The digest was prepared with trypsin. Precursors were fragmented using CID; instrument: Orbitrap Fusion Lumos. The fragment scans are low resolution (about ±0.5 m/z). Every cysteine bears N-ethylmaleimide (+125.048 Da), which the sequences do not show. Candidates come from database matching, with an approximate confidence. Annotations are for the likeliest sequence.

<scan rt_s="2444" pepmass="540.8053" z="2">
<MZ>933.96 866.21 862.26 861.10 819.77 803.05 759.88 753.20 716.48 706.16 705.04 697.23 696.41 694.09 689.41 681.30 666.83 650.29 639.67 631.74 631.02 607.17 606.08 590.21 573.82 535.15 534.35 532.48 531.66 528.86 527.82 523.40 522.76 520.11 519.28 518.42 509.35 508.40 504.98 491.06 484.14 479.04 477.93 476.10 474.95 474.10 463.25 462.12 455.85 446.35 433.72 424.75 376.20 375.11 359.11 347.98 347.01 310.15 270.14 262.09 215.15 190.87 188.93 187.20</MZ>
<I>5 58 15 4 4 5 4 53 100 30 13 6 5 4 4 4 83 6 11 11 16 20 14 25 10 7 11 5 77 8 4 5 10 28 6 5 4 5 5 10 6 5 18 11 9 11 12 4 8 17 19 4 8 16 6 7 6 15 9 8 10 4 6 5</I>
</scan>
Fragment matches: 531.66: p-H2O++, 866.21: y7, 753.20: y6, 706.16: b6, 590.21: y5, 433.72: y7++, 375.11: y3, 476.10: y4, 491.06: b4, 262.09: y2, 484.14: y8++
Peptide candidates: {"LTIYNTLSR": "99%"}
Mods: none
Chemical formula: C48H81N13O15
Calculated monoisotopic mass: 1079.5975 Da
Error: -1.4 ppm
Matched intensity: 34%
Bond coverage: 7 of 8
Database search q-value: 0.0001